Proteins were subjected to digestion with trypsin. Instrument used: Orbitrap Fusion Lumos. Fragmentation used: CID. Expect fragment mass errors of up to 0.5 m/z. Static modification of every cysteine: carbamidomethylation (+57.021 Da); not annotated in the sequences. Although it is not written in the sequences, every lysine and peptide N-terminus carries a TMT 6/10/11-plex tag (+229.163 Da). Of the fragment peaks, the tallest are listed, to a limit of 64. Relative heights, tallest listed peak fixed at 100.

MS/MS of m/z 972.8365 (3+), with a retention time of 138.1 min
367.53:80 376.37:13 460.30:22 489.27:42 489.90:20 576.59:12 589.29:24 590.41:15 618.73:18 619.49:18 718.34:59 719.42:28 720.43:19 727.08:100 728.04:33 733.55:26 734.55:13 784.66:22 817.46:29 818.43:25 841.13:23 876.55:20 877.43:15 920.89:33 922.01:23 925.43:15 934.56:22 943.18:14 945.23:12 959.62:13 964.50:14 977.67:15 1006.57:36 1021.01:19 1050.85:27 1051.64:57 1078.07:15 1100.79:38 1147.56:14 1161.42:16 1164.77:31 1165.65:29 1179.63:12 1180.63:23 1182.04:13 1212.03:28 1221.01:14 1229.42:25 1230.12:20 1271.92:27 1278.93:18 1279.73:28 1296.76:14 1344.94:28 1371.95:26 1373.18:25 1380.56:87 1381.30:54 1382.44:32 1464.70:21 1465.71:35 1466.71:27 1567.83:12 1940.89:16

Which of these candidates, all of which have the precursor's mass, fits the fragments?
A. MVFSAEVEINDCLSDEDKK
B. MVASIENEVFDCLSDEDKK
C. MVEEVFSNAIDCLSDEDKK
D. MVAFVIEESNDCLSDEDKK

Result: C, MVEEVFSNAIDCLSDEDKK. Matches (b and y ions) = 15 for A, 15 for B, 24 for C and 15 for D.

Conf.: firm, 99%
Peak annotations: y2++ = 367.53 | y1 = 376.37 | b2 = 460.30 | y4++ = 489.27 | b3 = 589.29 | b9++ = 618.73 | b4 = 718.34 | b4 13C = 719.42 | y8++ = 727.08 | y2 = 733.55 | y2 13C = 734.55 | y9++ = 784.66 | b5 = 817.46 | y10++ = 841.13 | y11++ = 876.55 | y4-H2O = 959.62 | b6 = 964.50 | y4 = 977.67 | y14++ = 1050.85 | b7 = 1051.64 | b8-H2O = 1147.56 | y16++ = 1164.77 | y6 = 1179.63 | y17++ = 1229.42 | y18++ = 1278.93 | b11 = 1464.70 | y9 = 1567.83